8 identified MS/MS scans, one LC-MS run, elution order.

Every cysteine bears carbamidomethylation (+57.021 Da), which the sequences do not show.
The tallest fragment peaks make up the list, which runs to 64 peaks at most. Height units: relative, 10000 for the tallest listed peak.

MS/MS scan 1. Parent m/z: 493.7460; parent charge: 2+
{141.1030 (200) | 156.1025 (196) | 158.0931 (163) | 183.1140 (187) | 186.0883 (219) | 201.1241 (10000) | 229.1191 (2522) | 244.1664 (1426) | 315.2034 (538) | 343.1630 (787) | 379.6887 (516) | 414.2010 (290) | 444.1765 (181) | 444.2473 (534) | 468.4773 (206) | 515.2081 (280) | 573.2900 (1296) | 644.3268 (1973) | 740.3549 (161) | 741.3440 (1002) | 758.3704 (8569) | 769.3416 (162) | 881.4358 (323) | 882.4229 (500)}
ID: DINAEEAPK 99%
Elemental formula: C41H67N11O17; Calculated mass: 985.4716 Da; Error: +5.9 ppm; Bond coverage: 6 of 8
Assigned peaks: 158.0931 = NA-28 internal, 186.0883 = NA internal, 201.1241 = a2, 229.1191 = b2, 244.1664 = y2, 315.2034 = y3, 343.1630 = b3, 379.6887 = y7^2, 414.2010 = b4, 444.1765 = NAEE internal, 444.2473 = y4, 573.2900 = y5, 644.3268 = y6, 740.3549 = y7-18, 741.3440 = y7-17, 758.3704 = y7

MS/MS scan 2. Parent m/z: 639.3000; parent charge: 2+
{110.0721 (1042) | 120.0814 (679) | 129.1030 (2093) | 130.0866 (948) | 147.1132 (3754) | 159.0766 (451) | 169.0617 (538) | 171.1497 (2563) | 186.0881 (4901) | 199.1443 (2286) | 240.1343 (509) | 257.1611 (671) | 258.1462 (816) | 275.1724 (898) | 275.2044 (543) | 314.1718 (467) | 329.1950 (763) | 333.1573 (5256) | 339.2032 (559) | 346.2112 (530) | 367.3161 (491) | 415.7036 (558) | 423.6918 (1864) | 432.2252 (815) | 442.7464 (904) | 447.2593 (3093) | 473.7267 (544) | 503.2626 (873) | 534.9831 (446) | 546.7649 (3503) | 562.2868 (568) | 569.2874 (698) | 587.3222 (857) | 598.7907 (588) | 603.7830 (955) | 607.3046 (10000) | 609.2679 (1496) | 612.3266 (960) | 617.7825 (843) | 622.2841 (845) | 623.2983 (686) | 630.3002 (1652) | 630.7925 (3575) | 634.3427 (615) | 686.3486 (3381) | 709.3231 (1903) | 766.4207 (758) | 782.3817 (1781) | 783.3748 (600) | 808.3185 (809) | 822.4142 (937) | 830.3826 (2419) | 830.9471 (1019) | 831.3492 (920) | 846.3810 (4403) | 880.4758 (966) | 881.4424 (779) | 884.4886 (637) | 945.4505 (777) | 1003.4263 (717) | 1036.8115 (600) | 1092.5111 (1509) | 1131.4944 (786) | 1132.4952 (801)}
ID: ANFVHM[Oxidation]DTAQK 90%
Elemental formula: C54H84N16O18S; Calculated mass: 1276.5870 Da; Error: -1.2 ppm; Bond coverage: 10 of 10
Assigned peaks: 110.0721 = immonium H, 120.0814 = immonium F, 129.1030 = y1-18, 130.0866 = y1-17, 147.1132 = y1, 169.0617 = b2-17, 186.0881 = b2, 257.1611 = y2-18, 258.1462 = y2-17, 275.1724 = y2, 333.1573 = b3, 346.2112 = y3, 423.6918 = y7^2, 432.2252 = b4, 447.2593 = y4, 546.7649 = y9^2, 562.2868 = y5, 569.2874 = b5, 603.7830 = y10^2, 607.3046 = precursor-64^2, 630.3002 = precursor-18^2, 630.7925 = precursor-17^2, 709.3231 = y6, 782.3817 = y7-64, 831.3492 = b7, 846.3810 = y7, 945.4505 = y8, 1003.4263 = b9, 1092.5111 = y9, 1131.4944 = b10, 1132.4952 = b10+i

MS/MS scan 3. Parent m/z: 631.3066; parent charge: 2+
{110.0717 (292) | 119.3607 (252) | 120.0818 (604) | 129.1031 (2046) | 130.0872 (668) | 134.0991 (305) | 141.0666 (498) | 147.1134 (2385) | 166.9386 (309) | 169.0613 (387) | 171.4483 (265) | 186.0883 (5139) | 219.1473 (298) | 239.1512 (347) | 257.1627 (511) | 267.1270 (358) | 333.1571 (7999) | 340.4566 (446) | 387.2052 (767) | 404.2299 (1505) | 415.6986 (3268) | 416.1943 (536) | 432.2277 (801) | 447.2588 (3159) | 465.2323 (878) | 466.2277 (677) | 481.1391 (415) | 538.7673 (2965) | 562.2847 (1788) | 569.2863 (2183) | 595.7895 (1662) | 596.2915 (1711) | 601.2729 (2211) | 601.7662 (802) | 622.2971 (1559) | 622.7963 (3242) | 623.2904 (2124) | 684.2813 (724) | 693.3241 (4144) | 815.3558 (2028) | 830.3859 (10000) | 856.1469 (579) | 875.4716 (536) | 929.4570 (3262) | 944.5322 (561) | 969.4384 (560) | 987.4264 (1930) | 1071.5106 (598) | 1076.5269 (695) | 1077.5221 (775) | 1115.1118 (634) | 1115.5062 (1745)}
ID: ANFVHMDTAQK 99%
Elemental formula: C54H84N16O17S; Calculated mass: 1260.5921 Da; Error: +5.2 ppm; Bond coverage: 8 of 10
Assigned peaks: 110.0717 = immonium H, 120.0818 = immonium F, 129.1031 = y1-18, 130.0872 = y1-17, 147.1134 = y1, 169.0613 = b2-17, 186.0883 = b2, 257.1627 = y2-18, 333.1571 = b3, 404.2299 = a4, 415.6986 = y7^2, 432.2277 = b4, 447.2588 = y4, 465.2323 = y8^2, 538.7673 = y9^2, 562.2847 = y5, 569.2863 = b5, 595.7895 = y10^2, 596.2915 = y10^2+i, 622.2971 = precursor-18^2, 622.7963 = precursor-17^2, 693.3241 = y6, 815.3558 = b7, 830.3859 = y7, 929.4570 = y8, 969.4384 = b9-18, 1076.5269 = y9, 1077.5221 = y9+i, 1115.5062 = b10

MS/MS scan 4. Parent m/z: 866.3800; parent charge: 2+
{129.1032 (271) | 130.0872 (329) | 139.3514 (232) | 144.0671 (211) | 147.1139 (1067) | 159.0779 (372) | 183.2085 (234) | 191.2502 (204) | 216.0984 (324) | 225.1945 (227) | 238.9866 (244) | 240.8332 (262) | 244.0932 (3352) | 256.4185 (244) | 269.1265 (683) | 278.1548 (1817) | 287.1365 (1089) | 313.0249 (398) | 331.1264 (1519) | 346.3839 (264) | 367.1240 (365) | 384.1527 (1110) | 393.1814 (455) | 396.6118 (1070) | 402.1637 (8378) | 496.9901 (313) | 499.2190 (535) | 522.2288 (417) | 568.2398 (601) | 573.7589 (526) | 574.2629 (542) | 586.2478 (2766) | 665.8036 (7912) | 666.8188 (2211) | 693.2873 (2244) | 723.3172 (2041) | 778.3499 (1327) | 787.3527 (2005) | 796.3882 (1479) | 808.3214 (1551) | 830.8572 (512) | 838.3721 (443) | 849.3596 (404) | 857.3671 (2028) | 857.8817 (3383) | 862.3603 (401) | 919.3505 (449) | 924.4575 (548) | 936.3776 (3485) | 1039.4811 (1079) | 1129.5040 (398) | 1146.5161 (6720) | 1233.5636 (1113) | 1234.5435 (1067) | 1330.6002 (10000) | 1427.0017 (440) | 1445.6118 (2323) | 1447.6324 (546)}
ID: [Carbamyl]-SRDPSPIQDGNEDMK 90%
Elemental formula: C68H110N22O29S; Calculated mass: 1730.7530 Da; Error: -4.3 ppm; Bond coverage: 11 of 14
Assigned peaks: 129.1032 = y1-18, 130.0872 = y1-17, 147.1139 = y1, 216.0984 = QD-28 internal, 244.0932 = QD internal, 278.1548 = y2, 393.1814 = y3, 499.2190 = b4, 522.2288 = y4, 568.2398 = b5-18, 573.7589 = y10^2, 574.2629 = y10^2+i, 586.2478 = b5, 665.8036 = y12^2, 693.2873 = y6, 723.3172 = y13^2, 796.3882 = b7, 808.3214 = y7, 857.3671 = precursor-18^2, 857.8817 = precursor-17^2, 919.3505 = y8-17, 924.4575 = b8, 936.3776 = y8, 1039.4811 = b9, 1129.5040 = y10-17, 1146.5161 = y10, 1233.5636 = y11, 1330.6002 = y12, 1445.6118 = y13

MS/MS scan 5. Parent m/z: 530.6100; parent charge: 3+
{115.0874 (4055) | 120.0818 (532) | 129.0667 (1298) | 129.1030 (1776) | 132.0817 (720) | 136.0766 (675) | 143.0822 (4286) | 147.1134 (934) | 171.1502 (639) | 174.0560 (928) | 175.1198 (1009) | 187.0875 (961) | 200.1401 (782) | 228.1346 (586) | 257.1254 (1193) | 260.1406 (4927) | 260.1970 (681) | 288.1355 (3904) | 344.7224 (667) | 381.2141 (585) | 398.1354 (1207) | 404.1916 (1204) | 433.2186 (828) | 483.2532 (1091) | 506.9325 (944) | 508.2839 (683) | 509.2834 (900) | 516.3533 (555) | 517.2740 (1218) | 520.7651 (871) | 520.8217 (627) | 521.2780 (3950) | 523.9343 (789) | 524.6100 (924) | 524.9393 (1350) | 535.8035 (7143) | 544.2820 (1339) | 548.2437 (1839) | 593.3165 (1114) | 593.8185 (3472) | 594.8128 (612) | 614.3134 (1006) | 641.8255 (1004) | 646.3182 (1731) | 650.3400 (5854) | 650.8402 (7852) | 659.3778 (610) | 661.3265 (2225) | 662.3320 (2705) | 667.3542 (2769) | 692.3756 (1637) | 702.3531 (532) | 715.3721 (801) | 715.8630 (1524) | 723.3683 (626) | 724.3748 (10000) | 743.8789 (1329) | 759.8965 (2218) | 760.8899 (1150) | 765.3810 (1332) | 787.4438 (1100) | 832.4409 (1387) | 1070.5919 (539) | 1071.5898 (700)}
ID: AANFVHM[Oxidation]DTAQKKL 99%
Elemental formula: C69H112N20O21S; Calculated mass: 1588.8032 Da; Error: +3.1 ppm; Bond coverage: 8 of 13
Assigned peaks: 115.0874 = a2, 120.0818 = immonium F, 143.0822 = b2, 257.1254 = b3, 260.1970 = y2, 344.7224 = y6^2, 404.1916 = b4, 483.2532 = y12^3, 506.9325 = y13^3, 516.3533 = y4, 524.6100 = precursor-18^3, 524.9393 = precursor-17^3, 544.2820 = y9^2, 593.8185 = y10^2, 667.3542 = y11^2, 692.3756 = y12-64^2, 715.3721 = y12-18^2, 715.8630 = y12-17^2, 724.3748 = y12^2, 759.8965 = y13^2

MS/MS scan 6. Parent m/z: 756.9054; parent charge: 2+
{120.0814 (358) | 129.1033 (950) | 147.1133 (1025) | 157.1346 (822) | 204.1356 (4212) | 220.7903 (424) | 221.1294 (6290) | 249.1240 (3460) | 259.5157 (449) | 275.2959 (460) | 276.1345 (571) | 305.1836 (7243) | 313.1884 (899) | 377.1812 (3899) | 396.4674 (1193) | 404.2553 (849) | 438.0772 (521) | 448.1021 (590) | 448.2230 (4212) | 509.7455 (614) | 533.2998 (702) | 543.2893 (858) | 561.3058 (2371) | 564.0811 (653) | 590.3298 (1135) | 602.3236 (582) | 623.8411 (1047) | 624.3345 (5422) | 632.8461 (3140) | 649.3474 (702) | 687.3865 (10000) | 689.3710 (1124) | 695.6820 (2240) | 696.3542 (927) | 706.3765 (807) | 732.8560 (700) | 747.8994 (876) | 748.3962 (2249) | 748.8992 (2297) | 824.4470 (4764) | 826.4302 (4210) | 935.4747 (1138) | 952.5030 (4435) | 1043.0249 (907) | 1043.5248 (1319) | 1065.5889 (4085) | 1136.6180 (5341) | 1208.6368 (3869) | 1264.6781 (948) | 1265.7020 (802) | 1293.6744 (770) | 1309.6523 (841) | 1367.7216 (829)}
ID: TFQALQHPWVTGK 99%
Elemental formula: C71H105N19O18; Calculated mass: 1511.7885 Da; Error: +5.1 ppm; Bond coverage: 12 of 12
Assigned peaks: 120.0814 = immonium F, 129.1033 = y1-18, 147.1133 = y1, 204.1356 = y2, 221.1294 = a2, 249.1240 = b2, 276.1345 = FQ internal, 305.1836 = y3, 313.1884 = QAL internal, 377.1812 = b3, 404.2553 = y4, 448.2230 = b4, 533.2998 = y9^2, 543.2893 = b5-18, 561.3058 = b5, 590.3298 = y5, 623.8411 = y11-18^2, 624.3345 = y11-17^2, 632.8461 = y11^2, 687.3865 = y6, 689.3710 = b6, 706.3765 = y12^2, 747.8994 = precursor-18^2, 748.3962 = precursor-17^2, 748.8992 = precursor-17^2+i, 824.4470 = y7, 826.4302 = b7, 935.4747 = y8-17, 952.5030 = y8, 1065.5889 = y9, 1136.6180 = y10, 1208.6368 = b10, 1264.6781 = y11, 1309.6523 = b11

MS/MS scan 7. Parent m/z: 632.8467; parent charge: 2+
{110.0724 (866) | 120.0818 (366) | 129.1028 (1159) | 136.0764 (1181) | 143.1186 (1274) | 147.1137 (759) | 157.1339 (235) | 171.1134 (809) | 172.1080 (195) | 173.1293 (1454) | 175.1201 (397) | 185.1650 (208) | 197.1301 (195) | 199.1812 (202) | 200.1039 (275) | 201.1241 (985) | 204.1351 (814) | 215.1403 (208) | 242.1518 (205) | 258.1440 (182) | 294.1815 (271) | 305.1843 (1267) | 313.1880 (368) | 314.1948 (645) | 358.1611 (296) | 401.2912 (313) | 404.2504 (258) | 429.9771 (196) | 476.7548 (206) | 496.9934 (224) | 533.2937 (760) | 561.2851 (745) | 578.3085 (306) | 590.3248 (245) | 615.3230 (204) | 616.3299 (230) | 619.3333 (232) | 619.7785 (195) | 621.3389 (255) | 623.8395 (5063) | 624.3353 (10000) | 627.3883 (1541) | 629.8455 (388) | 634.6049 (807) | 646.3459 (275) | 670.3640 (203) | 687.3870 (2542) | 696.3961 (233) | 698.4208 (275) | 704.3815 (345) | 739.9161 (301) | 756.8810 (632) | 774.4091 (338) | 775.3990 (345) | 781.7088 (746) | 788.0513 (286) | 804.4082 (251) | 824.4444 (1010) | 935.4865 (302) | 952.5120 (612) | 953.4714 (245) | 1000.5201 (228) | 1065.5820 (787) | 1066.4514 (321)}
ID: QALQHPWVTGK 99%
Elemental formula: C58H89N17O15; Calculated mass: 1263.6724 Da; Error: +5.1 ppm; Bond coverage: 9 of 10
Assigned peaks: 110.0724 = immonium H, 129.1028 = y1-18, 147.1137 = y1, 172.1080 = a2, 173.1293 = VT-28 internal, 200.1039 = b2, 201.1241 = VT internal, 204.1351 = y2, 242.1518 = LQ internal, 258.1440 = VTG internal, 305.1843 = y3, 313.1880 = b3, 404.2504 = y4, 476.7548 = y8^2, 533.2937 = y9^2, 561.2851 = b5-17, 578.3085 = b5, 590.3248 = y5, 623.8395 = precursor-18^2, 624.3353 = precursor-17^2, 670.3640 = y6-17, 687.3870 = y6, 824.4444 = y7, 935.4865 = y8-17, 952.5120 = y8, 1065.5820 = y9

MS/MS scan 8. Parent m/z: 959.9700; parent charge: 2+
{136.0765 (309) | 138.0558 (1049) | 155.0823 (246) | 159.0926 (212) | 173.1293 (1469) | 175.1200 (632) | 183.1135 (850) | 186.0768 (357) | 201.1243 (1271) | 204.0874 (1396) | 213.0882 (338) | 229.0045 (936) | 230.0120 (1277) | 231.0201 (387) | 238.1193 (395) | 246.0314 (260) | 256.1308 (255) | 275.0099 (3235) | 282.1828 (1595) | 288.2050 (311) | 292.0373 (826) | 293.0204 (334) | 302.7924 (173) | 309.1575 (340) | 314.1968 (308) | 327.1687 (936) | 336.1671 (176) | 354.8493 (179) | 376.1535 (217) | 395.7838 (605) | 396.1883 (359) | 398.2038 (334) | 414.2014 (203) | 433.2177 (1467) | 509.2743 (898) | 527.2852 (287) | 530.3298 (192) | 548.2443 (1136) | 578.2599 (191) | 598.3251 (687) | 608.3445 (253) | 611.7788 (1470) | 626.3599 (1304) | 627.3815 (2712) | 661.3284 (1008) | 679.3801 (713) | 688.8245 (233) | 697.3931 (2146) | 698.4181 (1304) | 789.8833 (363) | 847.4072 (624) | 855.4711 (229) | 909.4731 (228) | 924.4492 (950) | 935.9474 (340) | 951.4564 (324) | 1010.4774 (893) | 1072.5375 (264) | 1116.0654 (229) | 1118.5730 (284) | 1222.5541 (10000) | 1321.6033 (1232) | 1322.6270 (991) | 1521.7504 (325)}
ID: APGTASLVPDYWIDGSNR 99%
Elemental formula: C85H127N23O28; Calculated mass: 1917.9221 Da; Error: +1.7 ppm; Bond coverage: 11 of 17
Assigned peaks: 136.0765 = immonium Y, 155.0823 = PG internal, 159.0926 = immonium W, 173.1293 = SL-28 internal, 175.1200 = y1, 183.1135 = SL-18 internal, 201.1243 = SL internal, 213.0882 = PD internal, 238.1193 = PGT-18 internal, 256.1308 = PGT internal, 309.1575 = b4-18, 327.1687 = b4, 376.1535 = PDY internal, 398.2038 = b5, 414.2014 = PGTAS internal, 433.2177 = y4, 527.2852 = PGTASL internal, 548.2443 = y5, 578.2599 = DYWI internal, 598.3251 = b7, 611.7788 = y10^2, 661.3284 = y6, 679.3801 = b8-18, 697.3931 = b8, 847.4072 = y7, 909.4731 = b10, 924.4492 = y17^2, 951.4564 = precursor-17^2, 1010.4774 = y8, 1072.5375 = b11, 1222.5541 = y10, 1521.7504 = y13

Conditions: The analysed material came from Homo sapiens. Fragmented by HCD.